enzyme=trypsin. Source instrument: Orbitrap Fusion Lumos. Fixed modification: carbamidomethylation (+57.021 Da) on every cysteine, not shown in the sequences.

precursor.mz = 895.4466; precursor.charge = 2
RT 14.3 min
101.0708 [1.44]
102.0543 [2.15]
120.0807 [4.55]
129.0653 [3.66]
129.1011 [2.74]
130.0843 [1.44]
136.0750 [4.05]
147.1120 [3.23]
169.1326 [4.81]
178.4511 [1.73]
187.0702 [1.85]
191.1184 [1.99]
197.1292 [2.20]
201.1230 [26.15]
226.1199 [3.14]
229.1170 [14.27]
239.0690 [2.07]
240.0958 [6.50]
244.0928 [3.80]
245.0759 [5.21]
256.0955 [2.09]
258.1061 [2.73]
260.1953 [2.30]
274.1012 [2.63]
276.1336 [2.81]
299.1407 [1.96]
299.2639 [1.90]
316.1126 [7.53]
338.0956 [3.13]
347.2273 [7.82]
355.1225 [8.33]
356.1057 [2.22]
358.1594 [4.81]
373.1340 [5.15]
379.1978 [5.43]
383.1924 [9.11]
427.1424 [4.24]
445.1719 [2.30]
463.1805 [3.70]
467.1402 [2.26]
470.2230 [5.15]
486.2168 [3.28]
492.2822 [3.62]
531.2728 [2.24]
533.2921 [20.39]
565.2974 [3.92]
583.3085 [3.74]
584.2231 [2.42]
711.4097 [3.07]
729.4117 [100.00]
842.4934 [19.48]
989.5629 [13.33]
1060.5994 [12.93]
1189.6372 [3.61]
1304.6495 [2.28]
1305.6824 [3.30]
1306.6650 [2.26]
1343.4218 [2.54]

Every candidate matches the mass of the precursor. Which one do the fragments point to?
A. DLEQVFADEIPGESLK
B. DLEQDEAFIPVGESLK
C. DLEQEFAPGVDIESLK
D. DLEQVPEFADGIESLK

The answer is DLEQDEAFIPVGESLK, option B.

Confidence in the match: confident
Annotated peaks:
mz,ion
101.0708,imm(Q)
102.0543,imm(E)
120.0807,imm(F)
129.1011,y1-H2O
130.0843,y1-NH3
147.1120,y1
169.1326,PV-CO internal
187.0702,GE internal
197.1292,PV internal
201.1230,a2
229.1170,b2
240.0958,EQ-H2O internal
244.0928,QD internal
245.0759,DE internal
258.1061,EQ internal
260.1953,y2
274.1012,GES internal
316.1126,DEA internal
347.2273,y3
355.1225,EQD-H2O internal
358.1594,b3
373.1340,EQD internal
383.1924,PVGE internal
463.1805,DEAF internal
470.2230,PVGES internal
486.2168,b4
533.2921,y5
583.3085,PVGESL internal
729.4117,y7
842.4934,y8
989.5629,y9
1060.5994,y10
1189.6372,y11